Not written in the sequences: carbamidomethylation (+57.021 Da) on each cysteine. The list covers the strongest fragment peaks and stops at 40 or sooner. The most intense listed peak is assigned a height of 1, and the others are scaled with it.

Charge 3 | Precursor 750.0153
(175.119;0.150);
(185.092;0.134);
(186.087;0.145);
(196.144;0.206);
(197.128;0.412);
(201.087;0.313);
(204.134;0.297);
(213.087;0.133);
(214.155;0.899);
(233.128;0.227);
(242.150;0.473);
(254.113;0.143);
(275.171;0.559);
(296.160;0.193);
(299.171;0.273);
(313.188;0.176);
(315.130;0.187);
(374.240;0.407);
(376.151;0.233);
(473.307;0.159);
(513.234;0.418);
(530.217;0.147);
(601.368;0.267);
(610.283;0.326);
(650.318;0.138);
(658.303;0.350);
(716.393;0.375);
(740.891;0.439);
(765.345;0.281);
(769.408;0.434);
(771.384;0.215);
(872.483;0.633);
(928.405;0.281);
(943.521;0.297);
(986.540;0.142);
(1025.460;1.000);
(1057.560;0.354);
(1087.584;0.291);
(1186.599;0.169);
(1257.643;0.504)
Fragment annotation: [(650.318, "y6"), (765.345, "y7"), (928.405, "y8"), (1025.460, "y9"), (513.234, "y9++"), (658.303, "b6"), (771.384, "b7"), (376.151, "int(PYD)")]
Peptide matches:
#1 ADKDDILSTTYPYDAEMTAK | fairly confident
Modifications: none | Calculated monoisotopic mass: 2247.0253 Da | Error: -0.5 ppm | Intensity explained: 23% | Bonds covered: 6 of 19 | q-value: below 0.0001 | Source protein: NDP-polyphosphate phosphotransferase 3 (SPO1727, Q5LSN8) | Residues the ladder does not order: A1-I6, S8-Y11, A15-K20
Likely co-fragmented peptide: QIAENAGVDGAVVAGK/2 at m/z 749.90, with y2 204.134, b2 242.150, y3 275.171, b3 313.188, y4 374.240, y5 473.307, y7 601.368, y8 716.393, y10 872.483, y11 943.521, y12 1057.560, y13 1186.599, y14 1257.643

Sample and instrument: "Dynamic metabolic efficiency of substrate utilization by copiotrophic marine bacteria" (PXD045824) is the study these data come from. Species listed for the study: Alteromonas macleodii and Ruegeria pomeroyi DSS-3. The sample: strain: DSS-3; material: cells; medium: glucose + acetate. Digested with trypsin. Instrument | Orbitrap Fusion.